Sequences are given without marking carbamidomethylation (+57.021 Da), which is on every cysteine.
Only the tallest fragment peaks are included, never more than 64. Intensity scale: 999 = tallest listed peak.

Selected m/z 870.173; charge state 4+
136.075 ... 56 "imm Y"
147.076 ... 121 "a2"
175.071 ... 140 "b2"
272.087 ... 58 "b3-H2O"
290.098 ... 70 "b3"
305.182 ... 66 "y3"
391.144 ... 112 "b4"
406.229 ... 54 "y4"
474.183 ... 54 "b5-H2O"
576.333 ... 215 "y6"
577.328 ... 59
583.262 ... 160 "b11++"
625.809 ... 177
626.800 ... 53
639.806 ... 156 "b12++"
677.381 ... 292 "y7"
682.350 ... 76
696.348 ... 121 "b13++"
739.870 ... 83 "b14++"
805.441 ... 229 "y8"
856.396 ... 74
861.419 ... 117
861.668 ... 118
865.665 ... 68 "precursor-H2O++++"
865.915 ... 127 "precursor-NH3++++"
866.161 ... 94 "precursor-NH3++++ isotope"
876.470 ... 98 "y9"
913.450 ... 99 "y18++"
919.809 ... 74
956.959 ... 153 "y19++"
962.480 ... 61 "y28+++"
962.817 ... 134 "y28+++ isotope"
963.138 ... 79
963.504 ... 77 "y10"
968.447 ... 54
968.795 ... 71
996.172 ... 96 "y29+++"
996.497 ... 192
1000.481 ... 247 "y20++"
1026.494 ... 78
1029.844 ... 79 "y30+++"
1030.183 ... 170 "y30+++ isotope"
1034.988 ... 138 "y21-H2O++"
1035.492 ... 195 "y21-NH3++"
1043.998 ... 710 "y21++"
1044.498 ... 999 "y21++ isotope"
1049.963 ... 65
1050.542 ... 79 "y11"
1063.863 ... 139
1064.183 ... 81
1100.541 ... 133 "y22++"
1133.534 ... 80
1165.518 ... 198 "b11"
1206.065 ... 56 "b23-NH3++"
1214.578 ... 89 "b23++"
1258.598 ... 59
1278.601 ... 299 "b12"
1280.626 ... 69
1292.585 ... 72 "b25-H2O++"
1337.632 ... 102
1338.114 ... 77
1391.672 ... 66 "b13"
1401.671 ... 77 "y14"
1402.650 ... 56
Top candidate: SSDTTTELSKDLISSSSSIHSTYSSAQTGLTSAK (very high, 99%)
PTMs: none | Share of listed intensity explained: 77% | Backbone bonds with an ion: 20 of 33 | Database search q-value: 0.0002 | Source protein: Peptidylprolyl isomerase cyp7 (cyp7, O42941) | Protein's organism: Schizosaccharomyces pombe | Neutral mass: 3476.663 Da

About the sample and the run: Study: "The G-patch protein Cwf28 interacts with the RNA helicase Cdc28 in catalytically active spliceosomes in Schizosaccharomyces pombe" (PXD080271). Source organism: Schizosaccharomyces pombe. Conditions of this sample: strain: h- cwf28-TAP::KanMX4; genotype: Cwf28 C-terminally TAP-tagged; material: tandem affinity purification eluate from cells; treatment: bait: Cwf28-TAP; medium: YE + 5S, 32 °C; extract: tandem affinity purification, tryptic digest. The sample was digested using trypsin. The mass spectrometer used was LTQ Orbitrap Elite, with HCD as the fragmentation method.